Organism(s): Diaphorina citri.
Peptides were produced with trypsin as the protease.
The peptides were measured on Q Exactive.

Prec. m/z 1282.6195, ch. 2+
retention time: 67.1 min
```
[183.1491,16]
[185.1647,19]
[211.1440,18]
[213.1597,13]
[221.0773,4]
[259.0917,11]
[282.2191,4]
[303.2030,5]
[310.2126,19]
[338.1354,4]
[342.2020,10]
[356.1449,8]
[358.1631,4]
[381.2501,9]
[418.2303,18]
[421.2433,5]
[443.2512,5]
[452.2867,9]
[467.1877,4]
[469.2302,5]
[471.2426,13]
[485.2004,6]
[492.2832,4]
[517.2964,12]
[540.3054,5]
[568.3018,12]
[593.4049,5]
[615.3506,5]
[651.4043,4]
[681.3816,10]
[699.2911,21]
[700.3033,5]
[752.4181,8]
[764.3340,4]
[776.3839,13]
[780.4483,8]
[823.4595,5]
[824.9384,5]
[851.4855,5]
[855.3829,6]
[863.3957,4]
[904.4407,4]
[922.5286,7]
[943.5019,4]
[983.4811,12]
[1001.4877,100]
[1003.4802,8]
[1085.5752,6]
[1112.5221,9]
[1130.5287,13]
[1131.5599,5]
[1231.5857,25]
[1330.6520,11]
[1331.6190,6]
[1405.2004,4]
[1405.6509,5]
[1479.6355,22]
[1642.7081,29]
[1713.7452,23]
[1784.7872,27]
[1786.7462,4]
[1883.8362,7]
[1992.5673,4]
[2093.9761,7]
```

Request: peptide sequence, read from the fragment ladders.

The precursor is at m/z 1282.6195, its charge is 2+, and its neutral mass is 2563.224 Da.

In the y series, reading runs from the C-terminus and begins at water plus a proton (19.018):
y? 303.2030: +284.1852 = possibly K + R (order not shown)
y? 418.2303: +115.0273 = a gap consistent with D
y? 517.2964: +99.0661 = V
y? 776.3839: +259.0875 = possibly M + Q (order not shown)
y? 904.4407: +128.0568 = possibly Q, or A + G (order not shown)
y? 1001.4877: +97.0470 = P
y? 1130.5287: +129.0410 = E
y? 1231.5857: +101.0570 = T
y? 1330.6520: +99.0663 = V
y? 1479.6355: +148.9835 = C(+45.99)
y? 1642.7081: +163.0726 = Y
y? 1713.7452: +71.0371 = A
y? 1784.7872: +71.0420 = A
y? 1883.8362: +99.0490 = V
y? 2093.9761: +210.1399 = possibly L/I + P (order not shown)
From the final y ion to the full peptide (MH+): 470.26 = an unread stretch

b ions in order from the N-terminus, measured from a proton (1.007):
b2 213.1597: +212.1524 = possibly L/I + V (order not shown)
b3 342.2020: +129.0423 = E
b4 471.2426: +129.0406 = E
b5 568.3018: +97.0592 = P
b6 681.3816: +113.0798 = L/I
b7 780.4483: +99.0667 = V
b8 851.4855: +71.0372 = A
b9 922.5286: +71.0431 = A
b10 1085.5752: +163.0466 = Y

What the steps support is <212.1524>EEPLVAAYC(+45.99)VTEP<128.0568><259.0875>V<115.0273><284.1852>; they leave the rest open. Any L could be I.

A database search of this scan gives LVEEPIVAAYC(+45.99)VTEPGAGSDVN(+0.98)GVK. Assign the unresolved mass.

LV weighs 212.152, for the gap of 212.1524.
GA weighs 128.059, for the gap of 128.0568.
GSD weighs 259.080, for the gap of 259.0875.
N(+0.98) weighs 115.027, for the gap of 115.0273.
GVK weighs 284.185, for the gap of 284.1852.
Calculated mass 2563.219 Da; observed 2563.224 Da.

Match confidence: 99%
Assigned peaks: 303.2030 is y3; 418.2303 is y4; 517.2964 is y5; 776.3839 is y8; 904.4407 is y10; 1001.4877 is y11; 1130.5287 is y12; 1231.5857 is y13; 1330.6520 is y14; 1479.6355 is y15; 1642.7081 is y16; 1713.7452 is y17; 1784.7872 is y18; 1883.8362 is y19; 2093.9761 is y21; 213.1597 is b2; 342.2020 is b3; 471.2426 is b4; 568.3018 is b5; 681.3816 is b6; 780.4483 is b7; 851.4855 is b8; 922.5286 is b9; 1085.5752 is b10; 983.4811 is y11-H2O; 1112.5221 is y12-H2O; 185.1647 is a2; 443.2512 is a4; 540.3054 is a5; 183.1491 is internal PI-CO; 211.1440 is internal PI; 259.0917 is internal EE; 310.2126 is internal PIV; 338.1354 is internal EEP-H2O; 356.1449 is internal EEP; 358.1631 is internal VEE; 381.2501 is internal PIVA; 452.2867 is internal PIVAA; 469.2302 is internal EEPI; 485.2004 is internal PGAGSD; 615.3506 is internal PIVAAY